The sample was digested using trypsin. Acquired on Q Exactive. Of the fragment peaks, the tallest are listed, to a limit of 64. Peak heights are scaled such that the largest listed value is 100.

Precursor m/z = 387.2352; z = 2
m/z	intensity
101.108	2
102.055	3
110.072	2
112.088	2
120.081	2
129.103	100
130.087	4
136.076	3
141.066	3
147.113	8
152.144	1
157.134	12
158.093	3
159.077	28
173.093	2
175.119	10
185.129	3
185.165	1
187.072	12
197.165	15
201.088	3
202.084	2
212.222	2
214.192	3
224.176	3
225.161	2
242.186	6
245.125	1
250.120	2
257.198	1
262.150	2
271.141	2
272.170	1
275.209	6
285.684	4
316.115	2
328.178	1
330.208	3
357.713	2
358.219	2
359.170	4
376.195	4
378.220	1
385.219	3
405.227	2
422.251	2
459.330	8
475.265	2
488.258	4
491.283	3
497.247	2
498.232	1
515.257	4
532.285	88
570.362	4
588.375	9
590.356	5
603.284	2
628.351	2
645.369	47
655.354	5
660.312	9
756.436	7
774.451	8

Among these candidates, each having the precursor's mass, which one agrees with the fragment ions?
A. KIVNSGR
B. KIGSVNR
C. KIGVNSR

Answer: C (KIGVNSR).

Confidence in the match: near certain
Matched peaks: [(175.119, "y1"), (262.150, "y2"), (376.195, "y3"), (475.265, "y4"), (532.285, "y5"), (645.369, "y6"), (242.186, "b2"), (158.093, "y1-NH3"), (245.125, "y2-NH3"), (359.170, "y3-NH3"), (515.257, "y5-NH3"), (224.176, "b2-H2O"), (225.161, "b2-NH3"), (101.108, "a1"), (214.192, "a2"), (271.141, "internal-GVN"), (112.088, "imm(R-NH3)")]